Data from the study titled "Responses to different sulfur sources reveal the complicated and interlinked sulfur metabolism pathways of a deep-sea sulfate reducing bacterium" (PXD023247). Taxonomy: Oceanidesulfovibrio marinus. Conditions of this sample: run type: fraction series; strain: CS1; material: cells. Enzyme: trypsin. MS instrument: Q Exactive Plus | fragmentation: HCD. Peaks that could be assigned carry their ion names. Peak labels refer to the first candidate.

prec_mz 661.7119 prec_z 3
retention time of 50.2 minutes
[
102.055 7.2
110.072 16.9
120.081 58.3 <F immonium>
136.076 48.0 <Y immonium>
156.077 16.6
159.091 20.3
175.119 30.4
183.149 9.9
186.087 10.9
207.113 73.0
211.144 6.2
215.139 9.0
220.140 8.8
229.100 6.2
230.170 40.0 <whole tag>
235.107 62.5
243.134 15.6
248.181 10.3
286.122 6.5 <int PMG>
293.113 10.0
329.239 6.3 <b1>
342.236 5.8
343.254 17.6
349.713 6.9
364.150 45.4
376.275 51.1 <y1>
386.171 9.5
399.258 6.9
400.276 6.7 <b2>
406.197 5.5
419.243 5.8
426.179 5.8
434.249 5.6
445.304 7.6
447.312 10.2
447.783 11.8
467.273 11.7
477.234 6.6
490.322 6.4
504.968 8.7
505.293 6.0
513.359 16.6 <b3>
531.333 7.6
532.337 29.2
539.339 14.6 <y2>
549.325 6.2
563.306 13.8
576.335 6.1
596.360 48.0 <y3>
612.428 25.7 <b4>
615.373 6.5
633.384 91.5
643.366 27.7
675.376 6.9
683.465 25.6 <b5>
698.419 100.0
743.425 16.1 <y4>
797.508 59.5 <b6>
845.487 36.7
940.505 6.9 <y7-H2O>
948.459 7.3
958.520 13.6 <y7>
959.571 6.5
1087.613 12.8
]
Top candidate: [TMT6plex]-VALVANPMGGTFGYK[TMT6plex] (confidence 99%)
Mods: a TMT 6/10/11-plex tag on the N-terminus and a TMT 6/10/11-plex tag on K15 | Theoretical neutral mass: 1982.1065 Da | Matched intensity: 34% | Protein: 2Fe-2S iron-sulfur cluster binding domain-containing protein (E8L03_11880, A0ABX6NH41) | Taxon: Oceanidesulfovibrio marinus | Order not fixed by the main ion series: P7-M8, G9-T11